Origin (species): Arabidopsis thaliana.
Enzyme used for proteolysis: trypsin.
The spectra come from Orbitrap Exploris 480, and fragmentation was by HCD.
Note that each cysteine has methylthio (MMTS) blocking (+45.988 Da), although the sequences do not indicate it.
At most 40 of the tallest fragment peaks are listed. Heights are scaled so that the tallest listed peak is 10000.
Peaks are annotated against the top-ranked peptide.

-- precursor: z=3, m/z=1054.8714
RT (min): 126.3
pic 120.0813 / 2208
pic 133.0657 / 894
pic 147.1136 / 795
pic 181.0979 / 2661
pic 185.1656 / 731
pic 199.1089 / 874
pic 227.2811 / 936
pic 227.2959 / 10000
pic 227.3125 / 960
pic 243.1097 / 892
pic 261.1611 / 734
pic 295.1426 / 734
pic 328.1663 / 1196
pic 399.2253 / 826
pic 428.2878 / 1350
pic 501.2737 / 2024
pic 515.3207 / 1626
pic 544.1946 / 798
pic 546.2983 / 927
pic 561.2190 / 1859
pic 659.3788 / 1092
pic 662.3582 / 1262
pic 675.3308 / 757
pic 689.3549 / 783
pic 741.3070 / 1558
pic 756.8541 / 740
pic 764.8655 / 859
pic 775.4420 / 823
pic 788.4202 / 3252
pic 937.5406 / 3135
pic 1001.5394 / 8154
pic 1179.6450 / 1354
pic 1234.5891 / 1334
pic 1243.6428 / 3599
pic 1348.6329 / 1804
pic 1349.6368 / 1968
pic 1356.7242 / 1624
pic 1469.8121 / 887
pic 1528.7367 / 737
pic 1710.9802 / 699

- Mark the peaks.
  1001.5394 [y9], 1243.6428 [y11], 788.4202 [b7], 937.5406 [y9-64], 181.0979 [int(PT-18)], 120.0813 [F immonium], 501.2737 [y9^2], 1349.6368 [b12+i], 561.2190 [int(PTCVN)], 1348.6329 [b12], 515.3207 [y5], 1356.7242 [y12], 1179.6450 [y11-64], 428.2878 [y4], 1234.5891 [b11], 662.3582 [y6], 659.3788 [b6], 546.2983 [b5], 243.1097 [int(NQ)], 1469.8121 [y13], 199.1089 [int(PT)], 399.2253 [b4], 775.4420 [y7], 147.1136 [y1], 1528.7367 [b14-18], 261.1611 [int(FL)], 185.1656 [a2]

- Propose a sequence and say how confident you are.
  LVGEFLEPTCVNPTFIINQPEIM[Oxidation]SPLAK [very strong, 99%]

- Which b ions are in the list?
  b4, b5, b6, b7, b11 and b12.

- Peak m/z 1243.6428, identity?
  The m/z 1243.6428 peak is y11, meaning the last 11 residues (NQPEIMSPLAK), charge 1+.